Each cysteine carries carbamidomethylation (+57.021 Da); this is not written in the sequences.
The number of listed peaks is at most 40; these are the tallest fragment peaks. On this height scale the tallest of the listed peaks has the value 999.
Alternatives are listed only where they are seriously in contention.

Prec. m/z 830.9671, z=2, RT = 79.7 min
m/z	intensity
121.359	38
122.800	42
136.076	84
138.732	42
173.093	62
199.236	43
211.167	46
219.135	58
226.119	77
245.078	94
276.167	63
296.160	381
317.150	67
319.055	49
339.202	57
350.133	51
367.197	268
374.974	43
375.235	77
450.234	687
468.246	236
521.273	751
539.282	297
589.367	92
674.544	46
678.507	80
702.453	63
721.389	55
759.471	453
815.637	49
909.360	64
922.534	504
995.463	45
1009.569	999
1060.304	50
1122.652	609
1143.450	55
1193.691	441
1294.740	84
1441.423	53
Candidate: [Gln->pyro-Glu]-QIAATALSYGLTLVTR, very strong
Protein: Ribonuclease VapC (vapC, Q6ZEJ5)
Organism: Synechocystis sp.
Precursor neutral mass: 1659.920 Da
Stretches of unproven order: Q1-A3, T12-L13, T15-R16
Peak identities: y2 (276.167) | y3 (375.235) | y5 (589.367) | y6 (702.453) | y7 (759.471) | y8 (922.534) | y9 (1009.569) | y10 (1122.652) | y11 (1193.691) | y12 (1294.740) | b3 (296.160) | b4 (367.197) | b5 (468.246) | b6 (539.282) | b5-H2O (450.234) | b6-H2O (521.273) | b8-H2O (721.389) | a4 (339.202) | int AT (173.093) | imm Y (136.076)

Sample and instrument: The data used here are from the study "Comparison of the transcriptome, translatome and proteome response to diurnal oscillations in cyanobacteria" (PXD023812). Sample: Synechocystis sp. PCC 6803 substr. GT-I. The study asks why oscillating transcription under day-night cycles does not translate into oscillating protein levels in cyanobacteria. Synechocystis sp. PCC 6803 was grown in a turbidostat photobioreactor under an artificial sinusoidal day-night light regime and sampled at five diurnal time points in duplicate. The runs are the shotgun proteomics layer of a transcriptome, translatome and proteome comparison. Sample conditions: strain: PCC 6803 substrain GT-I; material: cells; medium: BG-11; setting: turbidostat photobioreactor, artificial day-night light regime, 7% CO2. Digestion of the proteins employed trypsin. Mass spectrometer Q Exactive HF, fragmentation HCD.